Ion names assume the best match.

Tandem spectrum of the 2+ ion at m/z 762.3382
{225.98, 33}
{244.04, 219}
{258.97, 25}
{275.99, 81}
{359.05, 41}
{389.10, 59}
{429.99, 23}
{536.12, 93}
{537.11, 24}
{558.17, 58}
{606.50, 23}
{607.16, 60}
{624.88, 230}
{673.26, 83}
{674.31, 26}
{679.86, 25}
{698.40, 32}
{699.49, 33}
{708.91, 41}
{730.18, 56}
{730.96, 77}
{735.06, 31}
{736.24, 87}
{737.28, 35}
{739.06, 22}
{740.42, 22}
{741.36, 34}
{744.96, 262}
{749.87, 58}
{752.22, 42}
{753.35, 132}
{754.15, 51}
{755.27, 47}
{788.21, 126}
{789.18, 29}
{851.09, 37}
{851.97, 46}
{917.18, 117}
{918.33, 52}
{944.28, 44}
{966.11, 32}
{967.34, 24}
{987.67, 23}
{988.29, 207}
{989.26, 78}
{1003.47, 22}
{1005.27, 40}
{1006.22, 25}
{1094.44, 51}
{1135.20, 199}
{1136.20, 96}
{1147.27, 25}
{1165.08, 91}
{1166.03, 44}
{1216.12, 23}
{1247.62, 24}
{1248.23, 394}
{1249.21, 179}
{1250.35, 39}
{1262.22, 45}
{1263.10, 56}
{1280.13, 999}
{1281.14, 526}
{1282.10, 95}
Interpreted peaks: y2-H2O = 225.98; y2 = 244.04; b2-NH3 = 258.97; b2 = 275.99; y3 = 359.05; b3 = 389.10; y4 = 429.99; b4 = 536.12; b4+i = 537.11; y5 = 558.17; b5 = 607.16; y11(2+) = 624.88; y6 = 673.26; y6+i = 674.31; b6 = 736.24; b6+i = 737.28; p-H2O(2+) = 753.35; y7 = 788.21; y7+i = 789.18; b7 = 851.09; y8 = 917.18; y8+i = 918.33; y9 = 988.29; y9+i = 989.26; b9 = 1094.44; y10 = 1135.20; y10+i = 1136.20; b10-H2O = 1147.27; y11 = 1248.23; y11+i = 1249.21
Peptide call: FQLM[Oxidation]AEDDQADPK
How sure: 99%
Modified residues: oxidation on M4
Elemental formula: C64H98N16O25S
Matched intensity: 49%

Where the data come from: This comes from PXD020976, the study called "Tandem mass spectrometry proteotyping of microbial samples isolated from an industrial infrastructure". Proteins were cut into peptides with trypsin. Analysis was carried out on LTQ Orbitrap. Fragment tolerance: 0.5 m/z.